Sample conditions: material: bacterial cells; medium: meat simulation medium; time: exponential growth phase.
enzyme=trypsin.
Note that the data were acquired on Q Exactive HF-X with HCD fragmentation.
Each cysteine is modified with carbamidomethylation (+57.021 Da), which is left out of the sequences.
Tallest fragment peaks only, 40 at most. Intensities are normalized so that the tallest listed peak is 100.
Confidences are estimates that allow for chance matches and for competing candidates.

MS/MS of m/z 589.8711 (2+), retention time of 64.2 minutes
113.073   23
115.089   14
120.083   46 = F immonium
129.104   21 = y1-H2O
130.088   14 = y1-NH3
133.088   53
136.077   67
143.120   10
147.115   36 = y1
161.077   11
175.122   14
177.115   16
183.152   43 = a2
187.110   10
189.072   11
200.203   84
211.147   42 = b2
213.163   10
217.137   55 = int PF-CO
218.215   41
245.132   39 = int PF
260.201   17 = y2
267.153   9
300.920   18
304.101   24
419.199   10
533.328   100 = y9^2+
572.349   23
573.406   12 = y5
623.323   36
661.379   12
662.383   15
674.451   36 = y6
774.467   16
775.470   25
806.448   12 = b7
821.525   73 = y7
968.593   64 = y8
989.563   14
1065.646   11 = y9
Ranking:
  LPFFTSILIK (99%)
Modifications: none
Elemental formula: C60H95N11O13
Theoretical neutral mass: 1177.7111 Da
Intensity explained: 52%
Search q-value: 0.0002